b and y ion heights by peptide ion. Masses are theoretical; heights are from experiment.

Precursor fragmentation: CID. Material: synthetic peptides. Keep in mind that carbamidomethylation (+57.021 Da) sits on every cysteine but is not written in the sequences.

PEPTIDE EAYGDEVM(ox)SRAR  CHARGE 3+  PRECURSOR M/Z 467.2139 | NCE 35
(175.1190,1) [y1]
(201.0870,1) [b2]
(245.1482,3) [y4^2]
(246.1561,1) [y2]
(318.6660,16) [y5^2]
(364.1503,1) [b3]
(368.2001,18) [y6^2]
(402.2572,1) [y3]
(432.7214,27) [y7^2]
(489.2892,1) [y4]
(490.2349,36) [y8^2]
(518.7457,100) [y9^2]
(536.1987,1) [b5]
(600.2773,14) [y10^2]
(635.7959,1) [y11^2]
(636.3246,1) [y5]
(665.2413,1) [b6]

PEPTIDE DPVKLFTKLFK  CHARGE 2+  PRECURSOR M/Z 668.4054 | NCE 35
(213.0870,1) [b2]
(277.1708,1) [b5^2]
(294.1812,5) [y2]
(312.1554,4) [b3]
(392.2418,1) [y6^2]
(401.2289,1) [b7^2]
(407.2653,2) [y3]
(440.2504,2) [b4]
(448.7838,1) [y7^2]
(465.2764,1) [b8^2]
(512.8313,5) [y8^2]
(521.8184,1) [b9^2]
(535.3602,2) [y4]
(553.3344,4) [b5]
(562.3655,4) [y9^2]
(595.3526,3) [b10^2]
(610.8919,100) [y10^2]
(636.4079,8) [y5]
(700.4028,2) [b6]
(783.4763,11) [y6]
(801.4505,2) [b7]
(896.5604,16) [y7]
(929.5455,3) [b8]
(1024.6554,10) [y8]
(1042.6295,3) [b9]
(1123.7238,1) [y9]
(1189.6980,4) [b10]

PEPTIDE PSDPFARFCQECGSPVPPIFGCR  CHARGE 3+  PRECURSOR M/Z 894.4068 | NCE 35
(270.1234,1) [y4^2]
(300.1190,6) [b3]
(335.1496,1) [y2]
(375.1918,4) [y6^2]
(386.1928,1) [b7^2]
(392.1711,4) [y3]
(397.1718,1) [b4]
(423.7182,48) [y7^2]
(473.2524,1) [y8^2]
(521.7787,8) [y9^2]
(539.2395,14) [y4]
(544.2402,1) [b5]
(565.2948,2) [y10^2]
(603.7717,2) [b10^2]
(615.2773,3) [b6]
(652.3235,6) [y5]
(668.2930,6) [b11^2]
(673.8209,2) [y12^2]
(738.3421,3) [y13^2]
(748.3083,13) [b12^2]
(749.3763,15) [y6]
(771.3784,7) [b7]
(776.8190,4) [b13^2]
(802.3714,9) [y14^2]
(820.3350,55) [b14^2]
(846.4291,100) [y7]
(868.8614,7) [b15^2]
(918.3956,59) [b16^2]
(918.4468,59) [b8]
(945.4975,5) [y8]
(966.9220,3) [b17^2]
(1015.4484,3) [b18^2]
(1042.5503,63) [y9]
(1069.4901,3) [y18^2]
(1071.9904,4) [b19^2]
(1078.4774,3) [b9]
(1129.5823,4) [y10]
(1143.0243,1) [y19^2]
(1145.5247,2) [b20^2]
(1186.6038,10) [y11]
(1191.5507,31) [y20^2]
(1206.5360,3) [b10]
(1249.0641,3) [y21^2]
(1254.0507,2) [b22^2]
(1292.5801,3) [y22^2]
(1335.5786,4) [b11]
(1346.6344,3) [y12]
(1475.6770,1) [y13]
(1495.6093,1) [b12]
(1552.6307,1) [b13]
(1639.6628,6) [b14]
(1835.7839,7) [b16]

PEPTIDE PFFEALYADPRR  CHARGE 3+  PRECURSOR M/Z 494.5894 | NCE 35
(166.1137,1) [y2^2]
(175.1190,4) [y1]
(214.6400,47) [y3^2]
(245.1284,12) [b2]
(272.1535,2) [y4^2]
(307.6721,1) [y5^2]
(331.2201,1) [y2]
(389.2037,3) [y6^2]
(392.1969,3) [b3]
(428.2728,17) [y3]
(445.7458,4) [y7^2]
(481.2643,10) [y8^2]
(521.2394,2) [b4]
(543.2997,1) [y4]
(545.7856,12) [y9^2]
(592.2766,2) [b5]
(614.3369,1) [y5]
(619.3198,100) [y10^2]
(654.3246,1) [b11^2]
(692.8541,34) [y11^2]
(705.3607,3) [b6]
(777.4002,1) [y6]
(868.4240,2) [b7]
(890.4843,1) [y7]
(939.4611,1) [b8]
(961.5214,1) [y8]
(1054.4880,11) [b9]
(1090.5640,1) [y9]

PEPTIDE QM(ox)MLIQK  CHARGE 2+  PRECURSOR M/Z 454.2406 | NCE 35
(147.1128,11) [y1]
(251.1734,1) [y4^2]
(275.1714,50) [y2]
(276.1013,9) [b2]
(388.2554,100) [y3]
(390.2113,55) [y6^2]
(407.1417,1) [b3]
(501.3395,31) [y4]
(520.2258,3) [b4]
(632.3800,45) [y5]
(633.3099,18) [b5]
(761.3685,6) [b6]
(779.4154,4) [y6]

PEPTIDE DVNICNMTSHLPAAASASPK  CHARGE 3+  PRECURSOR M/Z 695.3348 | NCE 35
(215.1026,4) [b2]
(244.1656,1) [y2]
(245.1370,1) [y5^2]
(316.1741,1) [y7^2]
(329.1456,7) [b3]
(331.1976,3) [y3]
(400.2191,13) [y9^2]
(402.2347,2) [y4]
(442.2296,7) [b4]
(456.7611,1) [y10^2]
(489.2667,7) [y5]
(525.2905,2) [y11^2]
(560.3038,6) [y6]
(568.8066,6) [y12^2]
(586.7448,21) [b10^2]
(602.2603,2) [b5]
(619.3304,9) [y13^2]
(631.3409,8) [y7]
(643.2868,7) [b11^2]
(684.8506,8) [y14^2]
(702.3781,5) [y8]
(716.3032,1) [b6]
(741.8721,16) [y15^2]
(798.3689,9) [b15^2]
(799.4308,45) [y9]
(821.8875,100) [y16^2]
(847.3437,2) [b7]
(878.4294,38) [y17^2]
(912.5149,3) [y10]
(920.9194,6) [b18^2]
(948.3914,2) [b8]
(969.4459,1) [b19^2]
(984.9851,1) [y19^2]
(1035.4233,1) [b9]
(1049.5739,1) [y11]
(1136.6058,1) [y12]
(1172.4823,1) [b10]
(1237.6536,1) [y13]
(1285.5664,2) [b11]
(1368.6940,1) [y14]
(1642.7676,1) [y16]

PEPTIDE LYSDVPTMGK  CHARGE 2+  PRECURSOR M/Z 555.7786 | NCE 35
(204.1343,1) [y2]
(267.1412,1) [y5^2]
(277.1547,24) [b2]
(335.1747,1) [y3]
(364.1867,5) [b3]
(374.1889,1) [y7^2]
(417.7049,1) [y8^2]
(436.2224,1) [y4]
(479.2137,5) [b4]
(499.2366,5) [y9^2]
(533.2752,32) [y5]
(578.2820,12) [b5]
(632.3436,6) [y6]
(675.3348,1) [b6]
(747.3705,7) [y7]
(776.3825,1) [b7]
(834.4026,100) [y8]
(907.4230,3) [b8]
(964.4445,1) [b9]
(997.4659,4) [y9]

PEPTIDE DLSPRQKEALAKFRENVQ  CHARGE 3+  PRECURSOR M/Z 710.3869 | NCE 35
(229.1183,6) [b2]
(246.1448,2) [y2]
(285.1557,2) [b5^2]
(316.1503,7) [b3]
(323.1694,2) [y5^2]
(349.1850,1) [b6^2]
(360.1878,8) [y3]
(396.7036,2) [y6^2]
(413.2031,5) [b4]
(413.2325,5) [b7^2]
(460.7511,12) [y7^2]
(477.7538,10) [b8^2]
(489.2303,2) [y4]
(496.2696,14) [y8^2]
(513.2723,9) [b9^2]
(552.8116,13) [y9^2]
(569.3042,7) [b5]
(569.8144,7) [b10^2]
(588.3302,37) [y10^2]
(605.3329,23) [b11^2]
(645.3315,37) [y5]
(652.8515,74) [y11^2]
(669.3804,37) [b12^2]
(697.3628,10) [b6]
(742.9146,9) [b13^2]
(792.3999,86) [y6]
(820.9652,15) [b14^2]
(825.4577,20) [b7]
(858.9788,8) [y14^2]
(885.4865,30) [b15^2]
(907.5052,18) [y15^2]
(920.4948,54) [y7]
(942.5079,49) [b16^2]
(951.0212,18) [y16^2]
(954.5003,26) [b8]
(991.5320,100) [y8]
(992.0422,100) [b17^2]
(1007.5632,2) [y17^2]
(1025.5375,7) [b9]
(1104.6160,7) [y9]
(1138.6215,9) [b10]
(1175.6531,5) [y10]
(1209.6586,8) [b11]
(1304.6957,1) [y11]
(1337.7535,1) [b12]
(1484.8220,1) [b13]

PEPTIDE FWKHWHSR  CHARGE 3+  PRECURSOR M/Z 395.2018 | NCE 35
(131.5791,1) [y2^2]
(175.1190,32) [y1]
(200.1086,6) [y3^2]
(262.1510,19) [y2]
(293.1483,32) [y4^2]
(300.1581,3) [b4^2]
(334.1550,35) [b2]
(361.6777,95) [y5^2]
(393.1977,1) [b5^2]
(399.2099,10) [y3]
(425.7252,100) [y6^2]
(461.7272,7) [b6^2]
(462.2500,13) [b3]
(505.2432,5) [b7^2]
(518.7648,98) [y7^2]
(585.2892,23) [y4]
(599.3089,5) [b4]
(722.3481,21) [y5]
(785.3882,2) [b5]
(850.4431,1) [y6]